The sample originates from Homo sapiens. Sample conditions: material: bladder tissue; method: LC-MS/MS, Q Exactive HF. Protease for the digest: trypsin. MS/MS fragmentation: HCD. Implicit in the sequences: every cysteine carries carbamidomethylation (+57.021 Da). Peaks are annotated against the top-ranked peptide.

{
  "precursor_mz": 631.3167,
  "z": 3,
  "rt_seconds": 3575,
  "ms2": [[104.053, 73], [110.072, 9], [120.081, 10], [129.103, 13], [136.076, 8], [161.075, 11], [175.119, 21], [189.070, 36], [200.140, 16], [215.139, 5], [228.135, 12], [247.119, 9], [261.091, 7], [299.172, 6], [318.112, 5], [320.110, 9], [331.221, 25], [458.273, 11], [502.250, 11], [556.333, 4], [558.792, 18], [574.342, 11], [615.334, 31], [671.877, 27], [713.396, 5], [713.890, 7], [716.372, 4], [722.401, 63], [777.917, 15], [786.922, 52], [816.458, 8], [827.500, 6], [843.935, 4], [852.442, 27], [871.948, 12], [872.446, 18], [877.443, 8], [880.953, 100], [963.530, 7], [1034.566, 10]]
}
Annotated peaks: 175.119 y1 +R; 331.221 y2 +R; 574.342 y4 +KD; 502.250 y8++; 558.792 y9++ +L; 615.334 y10++ +L; 671.877 y11++ +L; 722.401 y12++ +T; 786.922 y13++ +E; 852.442 y14++ +M; 880.953 y15++ +G; 189.070 b2 +MG; 320.110 b3 +M; 556.333 y4-H2O; 713.396 y12-H2O++; 713.890 y12-NH3++; 777.917 y13-H2O++; 843.935 y14-NH3++; 871.948 y15-H2O++; 872.446 y15-NH3++; 161.075 a2; 215.139 int. TL; 261.091 int. ME; 299.172 int. LAN; 318.112 int. GME; 104.053 M immonium
Hits: {"MGMETLLLANEDKDRR": "99%"}
Formula: C77H134N24O27S2 | Calculated monoisotopic mass: 1890.9292 Da | Error: -0.5 ppm | Explained intensity: 82% | Cleavages seen: 11 of 15 | Source protein: Liprin-beta-2 (PPFIBP2, Q8ND30) | Protein's organism: Homo sapiens | Measured neutral mass: 1890.928 Da